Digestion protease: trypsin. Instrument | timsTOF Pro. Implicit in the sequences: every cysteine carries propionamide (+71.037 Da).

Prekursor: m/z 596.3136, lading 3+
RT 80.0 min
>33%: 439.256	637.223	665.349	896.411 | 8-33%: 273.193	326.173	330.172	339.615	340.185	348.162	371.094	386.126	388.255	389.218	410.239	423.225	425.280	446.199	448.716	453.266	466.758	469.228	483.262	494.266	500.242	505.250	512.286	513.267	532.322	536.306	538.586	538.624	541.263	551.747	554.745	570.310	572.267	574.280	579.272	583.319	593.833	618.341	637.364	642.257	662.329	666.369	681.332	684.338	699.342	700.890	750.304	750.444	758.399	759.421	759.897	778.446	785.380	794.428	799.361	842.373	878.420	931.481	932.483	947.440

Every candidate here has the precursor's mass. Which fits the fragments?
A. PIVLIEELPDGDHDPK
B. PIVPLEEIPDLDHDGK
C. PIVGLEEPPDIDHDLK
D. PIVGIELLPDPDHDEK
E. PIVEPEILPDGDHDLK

E, PIVEPEILPDGDHDLK. How many b and y ions does each candidate match? 0 for A, 6 for B, 1 for C, 0 for D and 10 for E.

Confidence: 0.99
Fragment annotation:
mz,ion
896.411,y8
665.349,b6
637.223,internal-PDGDHD
439.256,b4
512.286,y4
778.446,b7
799.361,y7
684.338,y6
750.444,a7
469.228,internal-EPEI
326.173,internal-VEP
494.266,y4-H2O
448.716,y8++
505.250,y9++
340.185,internal-PEI
536.306,b5